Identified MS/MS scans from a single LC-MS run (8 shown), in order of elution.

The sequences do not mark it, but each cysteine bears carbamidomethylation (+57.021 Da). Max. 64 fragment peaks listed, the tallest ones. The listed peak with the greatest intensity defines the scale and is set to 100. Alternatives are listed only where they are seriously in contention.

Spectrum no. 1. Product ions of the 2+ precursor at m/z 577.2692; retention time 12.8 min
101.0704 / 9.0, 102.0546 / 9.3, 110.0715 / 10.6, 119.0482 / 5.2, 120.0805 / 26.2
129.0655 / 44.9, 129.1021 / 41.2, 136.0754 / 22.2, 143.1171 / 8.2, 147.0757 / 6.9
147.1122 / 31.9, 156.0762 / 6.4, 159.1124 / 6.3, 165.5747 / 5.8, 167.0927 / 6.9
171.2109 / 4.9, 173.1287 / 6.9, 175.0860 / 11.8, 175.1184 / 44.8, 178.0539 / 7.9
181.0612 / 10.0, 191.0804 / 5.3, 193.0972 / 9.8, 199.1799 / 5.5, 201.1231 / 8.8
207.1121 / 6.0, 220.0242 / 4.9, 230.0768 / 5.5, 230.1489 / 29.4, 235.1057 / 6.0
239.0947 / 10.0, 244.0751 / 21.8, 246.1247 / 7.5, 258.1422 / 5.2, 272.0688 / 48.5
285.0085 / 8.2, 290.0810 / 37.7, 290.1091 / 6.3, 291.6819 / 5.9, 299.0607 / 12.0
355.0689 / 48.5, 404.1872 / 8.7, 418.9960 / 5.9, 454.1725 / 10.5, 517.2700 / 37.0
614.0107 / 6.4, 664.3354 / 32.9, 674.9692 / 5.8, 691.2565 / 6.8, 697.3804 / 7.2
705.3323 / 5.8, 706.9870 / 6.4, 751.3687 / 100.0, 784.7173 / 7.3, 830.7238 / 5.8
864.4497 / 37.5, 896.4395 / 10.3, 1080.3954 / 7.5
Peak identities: {"175.12": "y1 +R", "404.19": "y3 +ND", "517.27": "y4 +L", "664.34": "y5 +F", "751.37": "y6 +S", "864.45": "y7 +I", "290.08": "b2 +EC", "272.07": "b2-H2O", "102.05": "a1", "173.13": "internal IS-CO", "201.12": "internal IS", "207.11": "internal SF-CO", "230.08": "internal ND", "235.11": "internal SF", "120.08": "F immonium"}
Candidate: ECISFLNDR (prob. 99%)
Chemical formula: C48H76N14O17S; Bond coverage: 6 of 8

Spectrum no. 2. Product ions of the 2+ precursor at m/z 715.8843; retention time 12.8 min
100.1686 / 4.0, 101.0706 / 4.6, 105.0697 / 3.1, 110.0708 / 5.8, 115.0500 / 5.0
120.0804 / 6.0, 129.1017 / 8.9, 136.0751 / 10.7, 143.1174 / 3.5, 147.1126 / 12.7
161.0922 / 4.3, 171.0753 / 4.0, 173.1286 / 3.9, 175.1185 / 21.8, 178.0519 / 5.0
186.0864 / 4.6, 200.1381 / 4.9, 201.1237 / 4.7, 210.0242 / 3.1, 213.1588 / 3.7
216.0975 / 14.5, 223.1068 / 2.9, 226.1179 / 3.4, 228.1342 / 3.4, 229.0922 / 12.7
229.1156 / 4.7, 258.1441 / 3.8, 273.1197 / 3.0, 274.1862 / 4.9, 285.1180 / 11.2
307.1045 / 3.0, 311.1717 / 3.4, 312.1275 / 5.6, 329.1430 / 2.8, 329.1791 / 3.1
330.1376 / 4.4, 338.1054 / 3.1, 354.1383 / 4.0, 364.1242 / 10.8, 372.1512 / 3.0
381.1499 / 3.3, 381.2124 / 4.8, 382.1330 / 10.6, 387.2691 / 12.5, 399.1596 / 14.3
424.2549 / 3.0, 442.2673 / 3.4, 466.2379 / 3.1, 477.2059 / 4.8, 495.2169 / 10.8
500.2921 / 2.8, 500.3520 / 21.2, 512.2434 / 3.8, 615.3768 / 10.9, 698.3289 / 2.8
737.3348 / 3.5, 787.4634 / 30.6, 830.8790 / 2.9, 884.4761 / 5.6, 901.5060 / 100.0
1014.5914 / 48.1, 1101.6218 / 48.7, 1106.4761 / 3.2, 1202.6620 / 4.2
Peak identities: {"175.12": "y1 +R", "274.19": "y2 +V", "387.27": "y3 +I", "500.35": "y4 +I", "615.38": "y5 +D", "787.46": "y7 +AT", "901.51": "y8 +N", "1014.59": "y9 +I", "1101.62": "y10 +S", "1202.66": "y11 +T", "115.05": "b2 +GG", "229.09": "b3 +N", "330.14": "b4 +T", "884.48": "y8-NH3", "312.13": "b4-H2O", "399.16": "b5-H2O", "512.24": "b6-H2O", "173.13": "internal SI-CO", "186.09": "internal NA", "200.14": "internal IN-CO", "201.12": "internal SI", "213.16": "internal IV", "216.10": "internal NT", "228.13": "internal IN", "229.12": "internal DI", "273.12": "internal GNT"}
Candidate: GGNTSINATDIIVR (prob. 99%)
Chemical formula: C59H103N19O22; Bond coverage: 11 of 13

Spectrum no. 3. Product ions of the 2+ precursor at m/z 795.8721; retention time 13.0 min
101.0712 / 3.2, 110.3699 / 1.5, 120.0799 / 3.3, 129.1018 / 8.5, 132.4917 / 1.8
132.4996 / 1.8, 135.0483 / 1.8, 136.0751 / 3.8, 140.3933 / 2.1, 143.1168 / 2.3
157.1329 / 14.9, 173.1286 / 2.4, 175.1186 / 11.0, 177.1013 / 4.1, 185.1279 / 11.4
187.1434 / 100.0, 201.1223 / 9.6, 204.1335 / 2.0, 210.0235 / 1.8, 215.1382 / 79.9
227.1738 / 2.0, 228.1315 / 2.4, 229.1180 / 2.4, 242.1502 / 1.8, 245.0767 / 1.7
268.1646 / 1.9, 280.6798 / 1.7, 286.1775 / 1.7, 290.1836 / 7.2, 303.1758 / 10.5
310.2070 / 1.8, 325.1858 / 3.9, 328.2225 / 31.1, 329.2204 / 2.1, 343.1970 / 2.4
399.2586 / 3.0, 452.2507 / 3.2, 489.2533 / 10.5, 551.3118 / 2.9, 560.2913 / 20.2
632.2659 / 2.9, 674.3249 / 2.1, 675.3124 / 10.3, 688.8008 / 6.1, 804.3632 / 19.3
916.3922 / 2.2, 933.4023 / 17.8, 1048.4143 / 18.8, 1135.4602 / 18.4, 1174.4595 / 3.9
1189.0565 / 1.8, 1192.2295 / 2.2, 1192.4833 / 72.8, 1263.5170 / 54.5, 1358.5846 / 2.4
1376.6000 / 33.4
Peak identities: {"175.12": "y1 +R", "303.18": "y2 +Q", "489.25": "y3 +W", "560.29": "y4 +A", "675.31": "y5 +D", "804.36": "y6 +E", "933.40": "y7 +E", "1135.46": "y9 +SD", "1192.48": "y10 +G", "1263.52": "y11 +A", "632.27": "y11++", "1376.60": "y12 +L", "688.80": "y12++", "215.14": "b2 +TI", "328.22": "b3 +L", "399.26": "b4 +A", "1174.46": "y10-H2O", "1358.58": "y12-H2O", "310.21": "b3-H2O", "187.14": "a2", "157.13": "internal LA-CO", "185.13": "internal LA", "227.17": "internal IL", "242.15": "internal LAG", "245.08": "internal DE", "101.07": "Q immonium"}
Candidate: TILAGSDEEDAWQR (prob. 99%)
Chemical formula: C67H103N19O26; Bond coverage: 11 of 13

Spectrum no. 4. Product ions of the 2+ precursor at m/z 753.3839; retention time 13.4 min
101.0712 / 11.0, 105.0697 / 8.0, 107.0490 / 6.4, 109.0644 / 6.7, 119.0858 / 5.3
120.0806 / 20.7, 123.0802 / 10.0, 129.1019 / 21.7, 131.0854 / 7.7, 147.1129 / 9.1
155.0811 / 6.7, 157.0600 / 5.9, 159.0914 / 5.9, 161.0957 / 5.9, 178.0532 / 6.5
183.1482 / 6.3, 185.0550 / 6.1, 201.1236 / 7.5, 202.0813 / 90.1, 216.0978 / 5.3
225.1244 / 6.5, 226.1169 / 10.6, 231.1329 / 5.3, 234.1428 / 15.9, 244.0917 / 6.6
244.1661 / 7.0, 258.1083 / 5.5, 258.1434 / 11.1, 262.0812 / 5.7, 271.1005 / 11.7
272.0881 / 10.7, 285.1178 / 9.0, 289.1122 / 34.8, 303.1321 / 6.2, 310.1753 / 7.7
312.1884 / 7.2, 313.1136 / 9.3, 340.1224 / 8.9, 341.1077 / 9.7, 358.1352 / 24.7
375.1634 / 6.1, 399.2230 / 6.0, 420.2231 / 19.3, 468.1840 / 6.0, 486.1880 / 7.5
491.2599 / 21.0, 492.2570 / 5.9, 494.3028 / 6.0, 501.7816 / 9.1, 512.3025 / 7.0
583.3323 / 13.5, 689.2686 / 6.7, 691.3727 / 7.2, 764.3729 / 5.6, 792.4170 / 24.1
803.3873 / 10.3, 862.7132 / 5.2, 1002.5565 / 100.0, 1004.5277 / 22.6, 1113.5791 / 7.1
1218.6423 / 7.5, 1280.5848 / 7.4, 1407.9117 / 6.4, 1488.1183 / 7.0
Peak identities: {"147.11": "y1 +K", "234.14": "y2 +S", "420.22": "y3 +W", "491.26": "y4 +A", "691.37": "y6 +SL", "792.42": "y7 +T", "1002.56": "y9 +PI", "501.78": "y9++", "202.08": "b2 +SN", "289.11": "b3 +S", "129.10": "y1-H2O", "1113.58": "y10-NH3", "185.06": "b2-NH3", "271.10": "b3-H2O", "272.09": "b3-NH3", "358.14": "b4-H2O", "486.19": "b5-H2O", "201.12": "internal SL", "216.10": "internal SQ", "226.12": "internal QP", "312.19": "internal PIT", "399.22": "internal PITS", "512.30": "internal PITSL", "101.07": "Q immonium", "159.09": "W immonium"}
Candidate: SNSSQPITSLAWSK (prob. 99%)
Chemical formula: C65H104N18O23; Bond coverage: 9 of 13

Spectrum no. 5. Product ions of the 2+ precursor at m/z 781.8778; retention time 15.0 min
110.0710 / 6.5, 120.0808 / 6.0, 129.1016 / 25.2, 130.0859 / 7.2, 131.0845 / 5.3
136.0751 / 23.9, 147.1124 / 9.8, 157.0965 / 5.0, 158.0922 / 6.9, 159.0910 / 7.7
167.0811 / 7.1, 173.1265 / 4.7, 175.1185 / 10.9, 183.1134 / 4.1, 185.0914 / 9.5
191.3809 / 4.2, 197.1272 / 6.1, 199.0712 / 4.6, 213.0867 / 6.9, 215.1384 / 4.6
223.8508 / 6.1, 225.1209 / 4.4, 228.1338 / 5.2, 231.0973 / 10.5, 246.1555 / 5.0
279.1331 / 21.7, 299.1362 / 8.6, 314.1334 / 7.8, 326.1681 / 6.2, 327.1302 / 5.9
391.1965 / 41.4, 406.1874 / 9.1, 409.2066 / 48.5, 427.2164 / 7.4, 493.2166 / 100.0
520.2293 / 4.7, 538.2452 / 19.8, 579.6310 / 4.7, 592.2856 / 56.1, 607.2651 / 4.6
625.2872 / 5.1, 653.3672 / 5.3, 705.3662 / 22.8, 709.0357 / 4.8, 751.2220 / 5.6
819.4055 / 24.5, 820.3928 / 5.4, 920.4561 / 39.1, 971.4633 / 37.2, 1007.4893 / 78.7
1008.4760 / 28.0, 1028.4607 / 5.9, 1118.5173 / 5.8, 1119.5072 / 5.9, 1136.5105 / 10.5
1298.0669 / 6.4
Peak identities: {"175.12": "y1 +R", "246.16": "y2 +A", "406.19": "y3 +C", "493.22": "y4 +S", "592.29": "y5 +V", "705.37": "y6 +L", "819.41": "y7 +N", "920.46": "y8 +T", "1007.49": "y9 +S", "225.12": "b2 +[Gln->pyro-Glu]-QI", "326.17": "b3 +T", "427.22": "b4 +T", "971.46": "b9", "158.09": "y1-NH3", "1118.52": "y10-H2O", "1119.51": "y10-NH3", "409.21": "b4-H2O", "538.25": "b5-H2O", "625.29": "b6-H2O", "197.13": "a2", "213.09": "internal TE-H2O", "215.14": "internal IT", "228.13": "internal NL", "231.10": "internal TE"}
Candidate: [Gln->pyro-Glu]-QITTESTNLVSCAR (prob. 99%)
Chemical formula: C63H107N19O25S; Bond coverage: 12 of 13

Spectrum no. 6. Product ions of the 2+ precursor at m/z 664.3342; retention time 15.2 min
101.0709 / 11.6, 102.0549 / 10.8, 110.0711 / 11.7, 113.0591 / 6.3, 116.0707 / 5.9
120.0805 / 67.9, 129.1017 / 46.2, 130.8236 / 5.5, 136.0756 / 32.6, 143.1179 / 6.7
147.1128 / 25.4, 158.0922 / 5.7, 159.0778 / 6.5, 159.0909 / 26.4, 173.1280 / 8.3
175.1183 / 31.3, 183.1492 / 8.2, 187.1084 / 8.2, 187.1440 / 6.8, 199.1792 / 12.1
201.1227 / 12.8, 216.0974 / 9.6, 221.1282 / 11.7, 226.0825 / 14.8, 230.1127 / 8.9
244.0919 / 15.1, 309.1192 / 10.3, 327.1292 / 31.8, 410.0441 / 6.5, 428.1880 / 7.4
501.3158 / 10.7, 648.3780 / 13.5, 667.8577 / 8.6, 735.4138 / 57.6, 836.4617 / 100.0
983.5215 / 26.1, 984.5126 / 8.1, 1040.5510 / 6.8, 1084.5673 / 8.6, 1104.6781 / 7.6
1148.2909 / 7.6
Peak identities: {"175.12": "y1 +R", "501.32": "y4 +VQV", "648.38": "y5 +F", "735.41": "y6 +S", "836.46": "y7 +T", "983.52": "y8 +F", "1084.57": "y9 +T", "244.09": "b2 +EN", "158.09": "y1-NH3", "226.08": "b2-H2O", "327.13": "b3-H2O", "102.05": "a1", "216.10": "a2", "101.07": "Q immonium", "120.08": "F immonium"}
Candidate: ENTFTSFVQVR (prob. 99%)
Chemical formula: C59H90N16O19; Bond coverage: 7 of 10

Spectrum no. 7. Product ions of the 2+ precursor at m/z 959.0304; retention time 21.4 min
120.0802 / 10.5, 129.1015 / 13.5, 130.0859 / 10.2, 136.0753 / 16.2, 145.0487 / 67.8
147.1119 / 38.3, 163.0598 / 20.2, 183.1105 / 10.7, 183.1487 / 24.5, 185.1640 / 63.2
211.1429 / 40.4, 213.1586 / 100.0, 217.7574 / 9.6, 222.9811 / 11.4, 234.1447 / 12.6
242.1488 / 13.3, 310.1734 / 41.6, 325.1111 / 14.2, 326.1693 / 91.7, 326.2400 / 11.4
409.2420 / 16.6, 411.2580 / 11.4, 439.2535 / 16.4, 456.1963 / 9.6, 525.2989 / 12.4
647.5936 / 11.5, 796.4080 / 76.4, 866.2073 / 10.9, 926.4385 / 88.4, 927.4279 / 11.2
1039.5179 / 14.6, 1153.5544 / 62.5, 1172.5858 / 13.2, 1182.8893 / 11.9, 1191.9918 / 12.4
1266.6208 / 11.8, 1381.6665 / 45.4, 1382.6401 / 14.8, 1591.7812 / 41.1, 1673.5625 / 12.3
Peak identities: {"147.11": "y1 +K", "310.17": "y2 +Y", "409.24": "y3 +V", "926.44": "y8", "1039.52": "y9 +L", "1153.55": "y10 +N", "1381.67": "y12 +DI", "796.41": "y14++ +PL", "213.16": "b2 +LV", "326.24": "b3 +L", "129.10": "y1-H2O", "130.09": "y1-NH3", "185.16": "a2", "183.15": "internal LP-CO", "211.14": "internal LP", "326.17": "internal PLD", "439.25": "internal LPLD", "136.08": "Y immonium"}
Candidate: LVLPLDINLGNCSVVYK (prob. 99%)
Chemical formula: C87H145N21O25S; Bond coverage: 9 of 16

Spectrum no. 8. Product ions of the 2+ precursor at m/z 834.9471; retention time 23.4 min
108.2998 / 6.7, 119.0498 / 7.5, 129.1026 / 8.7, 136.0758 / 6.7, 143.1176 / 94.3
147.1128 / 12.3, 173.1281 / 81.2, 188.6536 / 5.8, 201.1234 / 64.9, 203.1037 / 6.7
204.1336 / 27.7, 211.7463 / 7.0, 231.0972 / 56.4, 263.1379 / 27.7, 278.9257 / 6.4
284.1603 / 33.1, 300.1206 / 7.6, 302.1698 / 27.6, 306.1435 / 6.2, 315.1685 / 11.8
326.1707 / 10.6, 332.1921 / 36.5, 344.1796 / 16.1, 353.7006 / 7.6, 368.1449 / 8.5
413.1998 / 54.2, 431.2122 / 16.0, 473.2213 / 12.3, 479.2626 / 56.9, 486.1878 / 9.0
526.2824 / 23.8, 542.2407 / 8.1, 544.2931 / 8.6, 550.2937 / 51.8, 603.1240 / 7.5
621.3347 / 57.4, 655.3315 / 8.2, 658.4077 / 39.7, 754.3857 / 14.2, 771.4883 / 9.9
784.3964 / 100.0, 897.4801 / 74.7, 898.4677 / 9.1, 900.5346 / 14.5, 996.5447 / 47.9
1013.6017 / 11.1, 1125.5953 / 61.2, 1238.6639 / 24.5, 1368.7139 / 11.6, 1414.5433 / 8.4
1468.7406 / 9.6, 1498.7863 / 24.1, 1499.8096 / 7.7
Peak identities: {"147.11": "y1 +K", "204.13": "y2 +G", "332.19": "y3 +Q", "479.26": "y4 +F", "550.29": "y5 +A", "621.33": "y6 +A", "784.40": "y7 +Y", "897.48": "y8 +L", "996.54": "y9 +V", "1125.60": "y10 +E", "1238.66": "y11 +L", "1468.74": "y13 +TE", "201.12": "b2 +SI", "302.17": "b3 +T", "431.21": "b4 +E", "544.29": "b5 +L", "129.10": "y1-H2O", "315.17": "y3-NH3", "284.16": "b3-H2O", "413.20": "b4-H2O", "526.28": "b5-H2O", "655.33": "b6-H2O", "754.39": "b7-H2O", "173.13": "a2", "203.10": "internal TE-CO", "231.10": "internal TE", "306.14": "internal YAA", "326.17": "internal ITE-H2O", "344.18": "internal ITE", "473.22": "internal TELE", "136.08": "Y immonium"}
Candidate: SITELEVLYAAFQGK (prob. 99%)
Chemical formula: C77H121N17O24; Bond coverage: 13 of 14

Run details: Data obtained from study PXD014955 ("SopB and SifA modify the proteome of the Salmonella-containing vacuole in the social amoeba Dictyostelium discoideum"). The study covers Dictyostelium discoideum and Salmonella enterica subsp. enterica serovar Typhimurium str. 14028S. Recorded for this sample: fraction: gel slice 2. The digesting enzyme was trypsin. For these measurements the instrument was Q Exactive and fragmentation was done by HCD.